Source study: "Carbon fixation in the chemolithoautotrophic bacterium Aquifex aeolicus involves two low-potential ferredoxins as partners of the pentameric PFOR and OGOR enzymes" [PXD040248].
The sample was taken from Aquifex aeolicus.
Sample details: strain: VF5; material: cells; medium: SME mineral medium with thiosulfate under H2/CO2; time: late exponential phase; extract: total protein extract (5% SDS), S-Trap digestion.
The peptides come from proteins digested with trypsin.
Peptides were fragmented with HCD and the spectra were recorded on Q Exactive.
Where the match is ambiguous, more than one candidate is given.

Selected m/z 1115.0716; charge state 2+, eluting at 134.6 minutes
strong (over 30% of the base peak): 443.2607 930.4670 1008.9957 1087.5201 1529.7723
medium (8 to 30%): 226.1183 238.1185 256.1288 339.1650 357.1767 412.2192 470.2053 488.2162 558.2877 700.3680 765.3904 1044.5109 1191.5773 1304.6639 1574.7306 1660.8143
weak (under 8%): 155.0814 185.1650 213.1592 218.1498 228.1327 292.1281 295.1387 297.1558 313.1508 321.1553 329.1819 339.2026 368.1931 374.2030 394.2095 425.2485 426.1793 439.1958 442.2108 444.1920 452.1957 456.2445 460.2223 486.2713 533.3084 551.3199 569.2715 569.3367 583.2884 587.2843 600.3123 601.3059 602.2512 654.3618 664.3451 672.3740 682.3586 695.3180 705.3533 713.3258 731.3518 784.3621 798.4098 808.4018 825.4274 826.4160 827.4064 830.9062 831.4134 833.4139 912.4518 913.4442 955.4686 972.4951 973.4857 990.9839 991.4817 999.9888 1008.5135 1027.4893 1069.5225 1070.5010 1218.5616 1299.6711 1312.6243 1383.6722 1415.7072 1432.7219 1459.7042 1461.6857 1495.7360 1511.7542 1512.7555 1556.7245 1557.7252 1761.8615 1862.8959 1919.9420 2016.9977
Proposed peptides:
1) VLPGTTMPQLFNPQFDPQAK	confident
Calculated mass: 2228.1300 Da; Matched intensity: 69%; Backbone bonds with an ion: 16 of 19; Species: Aquifex aeolicus; Observed mass: 2228.129 Da; Residues whose order the peaks leave open: V1-L2, P17-Q18, A19-K20
Matched peaks: 155.0814 [int(PG)], 185.1650 [a(2)], 213.1592 [b(2)], 218.1498 [y(2)], 226.1183 [int(PQ)], 238.1185 [int(PGT-H2O)], 256.1288 [int(PGT)], 297.1558 [int(PQA)], 329.1819 [y(3)-NH3], 339.2026 [int(PQL)], 357.1767 [int(PGTT)], 425.2485 [y(4)-H2O], 443.2607 [y(4)], 486.2713 [int(PQLF)], 488.2162 [int(PQFD)], 551.3199 [b(6)-H2O], 558.2877 [y(5)], 587.2843 [y(10)-H2O++], 600.3123 [int(PQLFN)], 672.3740 [a(7)], 682.3586 [b(7)-H2O], 700.3680 [b(7)], 705.3533 [y(6)], 713.3258 [int(PQFDPQ)], 765.3904 [y(13)++], 830.9062 [y(14)++], 831.4134 [y(14)++ 13C], 833.4139 [y(7)], 912.4518 [y(8)-H2O], 913.4442 [y(8)-NH3], 930.4670 [y(8)], 999.9888 [y(18)-H2O++], 1008.9957 [y(18)++], 1027.4893 [y(9)-NH3], 1044.5109 [y(9)], 1191.5773 [y(10)], 1299.6711 [b(12)], 1304.6639 [y(11)], 1432.7219 [y(12)], 1511.7542 [y(13)-H2O], 1512.7555 [y(13)-NH3], 1529.7723 [y(13)], 1660.8143 [y(14)], 1761.8615 [y(15)], 1862.8959 [y(16)], 1919.9420 [y(17)], 2016.9977 [y(18)]